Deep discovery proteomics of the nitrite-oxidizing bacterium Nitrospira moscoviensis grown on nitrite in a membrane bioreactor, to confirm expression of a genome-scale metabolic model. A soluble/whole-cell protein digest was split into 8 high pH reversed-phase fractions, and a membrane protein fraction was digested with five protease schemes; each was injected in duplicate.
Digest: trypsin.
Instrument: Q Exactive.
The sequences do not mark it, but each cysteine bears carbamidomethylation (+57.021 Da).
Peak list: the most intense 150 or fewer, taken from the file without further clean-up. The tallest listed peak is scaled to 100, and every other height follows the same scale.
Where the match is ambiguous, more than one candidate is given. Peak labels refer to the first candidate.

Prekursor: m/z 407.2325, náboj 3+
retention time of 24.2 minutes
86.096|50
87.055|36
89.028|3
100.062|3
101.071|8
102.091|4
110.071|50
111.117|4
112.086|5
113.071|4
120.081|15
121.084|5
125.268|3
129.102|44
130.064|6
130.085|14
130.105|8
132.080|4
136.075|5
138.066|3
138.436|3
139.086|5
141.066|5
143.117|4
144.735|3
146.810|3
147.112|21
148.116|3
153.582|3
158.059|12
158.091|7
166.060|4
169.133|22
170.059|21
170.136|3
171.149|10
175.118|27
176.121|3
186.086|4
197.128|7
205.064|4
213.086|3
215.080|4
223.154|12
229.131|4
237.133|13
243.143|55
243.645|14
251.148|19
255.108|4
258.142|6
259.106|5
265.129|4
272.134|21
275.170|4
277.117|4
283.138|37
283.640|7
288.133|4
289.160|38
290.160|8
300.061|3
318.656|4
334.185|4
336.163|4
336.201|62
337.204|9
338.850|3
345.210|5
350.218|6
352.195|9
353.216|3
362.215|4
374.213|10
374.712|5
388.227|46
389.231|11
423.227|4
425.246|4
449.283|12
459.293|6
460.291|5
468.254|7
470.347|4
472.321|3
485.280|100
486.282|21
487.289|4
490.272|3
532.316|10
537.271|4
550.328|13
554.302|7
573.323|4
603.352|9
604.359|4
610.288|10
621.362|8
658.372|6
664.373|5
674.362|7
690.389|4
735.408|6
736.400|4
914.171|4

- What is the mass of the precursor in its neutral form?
  Neutral mass = 3 × (m/z − 1.00728) = 1218.676 Da.

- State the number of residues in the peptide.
  It has 11 residues.

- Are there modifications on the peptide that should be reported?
  No modifications to list.

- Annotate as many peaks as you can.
  immonium L/I 86.096
immonium N 87.055
immonium H 110.071
immonium R-NH3 112.086
y_1-NH3 158.091
internal PV-CO 169.133
internal PV-CO M+1 170.136
a_2 171.149
y_1 175.118
y_1 M+1 176.121
internal AN 186.086
internal PV 197.128
internal HI-CO 223.154
internal VH 237.133
y_4^2+ 243.143
y_4^2+ M+1 243.645
internal HI 251.148
y_2-NH3 272.134
internal ANP 283.138
y_2 289.160
y_2 M+1 290.160
internal HIT-H2O 334.185
b_3 336.201
b_3 M+1 337.204
internal VHI 350.218
internal HIT 352.195
y_3 388.227
y_3 M+1 389.231
b_4 449.283
y_4-NH3 468.254
y_4 485.280
y_4 M+1 486.282
y_4 M+2 487.289
b_5-H2O 532.316
b_5 550.328
b_6-H2O 603.352
b_6-H2O M+1 604.359
b_6 621.362
b_7 735.408

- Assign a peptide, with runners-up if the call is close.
  VVHITANPVNR
Est. probability: 99%

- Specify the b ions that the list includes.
  b3, b4, b5, b6 and b7.

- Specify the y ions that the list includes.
  y1, y2, y3 and y4.

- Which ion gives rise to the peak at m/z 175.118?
  m/z 175.118 is labelled y_1, which refers to the last residue (R), charge 1+.